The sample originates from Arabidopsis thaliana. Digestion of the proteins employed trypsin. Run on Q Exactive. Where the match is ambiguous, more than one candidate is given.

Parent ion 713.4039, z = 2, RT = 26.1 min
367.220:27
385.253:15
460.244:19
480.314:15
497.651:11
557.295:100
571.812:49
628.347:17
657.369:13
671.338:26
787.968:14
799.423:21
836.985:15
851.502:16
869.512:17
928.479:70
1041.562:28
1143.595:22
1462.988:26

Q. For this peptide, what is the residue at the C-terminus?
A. K, lysine.

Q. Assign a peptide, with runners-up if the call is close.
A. LGITIEKNPPESK, 0.99

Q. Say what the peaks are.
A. 460.244 = y4 | 480.314 = b5-H2O | 557.295 = y5 | 571.812 = y10^2 | 628.347 = y11^2 | 671.338 = y6 | 799.423 = y7 | 851.502 = b8-H2O | 869.512 = b8 | 928.479 = y8 | 1041.562 = y9

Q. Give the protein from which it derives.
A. (S)-ureidoglycine aminohydrolase cupin domain-containing protein (AN1_LOCUS17616, A0A654FMZ3), residues 46 to 58; number of other genes with the same peptide: 3.

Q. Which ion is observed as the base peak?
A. m/z 557.295 corresponds to y5, i.e. the last 5 residues (PPESK), charge 1+.

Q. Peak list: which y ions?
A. y4, y5, y6, y7, y8, y9, y10 and y11.

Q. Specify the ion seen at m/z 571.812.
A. What appears at m/z 571.812 is y10^2, namely the last 10 residues (TIEKNPPESK), charge 2+.